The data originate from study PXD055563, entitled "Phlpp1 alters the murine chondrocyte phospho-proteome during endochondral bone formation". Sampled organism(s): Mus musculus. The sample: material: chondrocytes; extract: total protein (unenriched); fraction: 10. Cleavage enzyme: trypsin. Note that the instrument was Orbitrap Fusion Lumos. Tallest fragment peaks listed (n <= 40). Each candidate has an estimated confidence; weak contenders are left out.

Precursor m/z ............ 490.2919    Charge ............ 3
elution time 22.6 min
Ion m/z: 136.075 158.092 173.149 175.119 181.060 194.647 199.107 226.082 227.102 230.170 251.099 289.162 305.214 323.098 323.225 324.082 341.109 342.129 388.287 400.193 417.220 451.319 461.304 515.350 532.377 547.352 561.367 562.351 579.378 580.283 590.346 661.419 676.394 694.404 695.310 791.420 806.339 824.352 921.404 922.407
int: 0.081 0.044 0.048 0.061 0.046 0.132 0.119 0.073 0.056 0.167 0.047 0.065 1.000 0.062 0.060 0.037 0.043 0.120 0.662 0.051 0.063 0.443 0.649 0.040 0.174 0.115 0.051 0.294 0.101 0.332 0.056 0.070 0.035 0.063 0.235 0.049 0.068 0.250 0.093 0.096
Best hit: VK[TMTpro]ENDQK[TMTpro] - confident
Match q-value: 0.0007 | Neutral mass: 1467.854 Da | Order not fixed by the main ion series: V1-K2
Ions assigned:
305.214  intact tag
451.319  y1
515.350  b2-NH3
532.377  b2
561.367  y2-H2O
562.351  y2-NH3
579.378  y2
661.419  b3
676.394  y3-H2O
694.404  y3
791.420  y4-NH3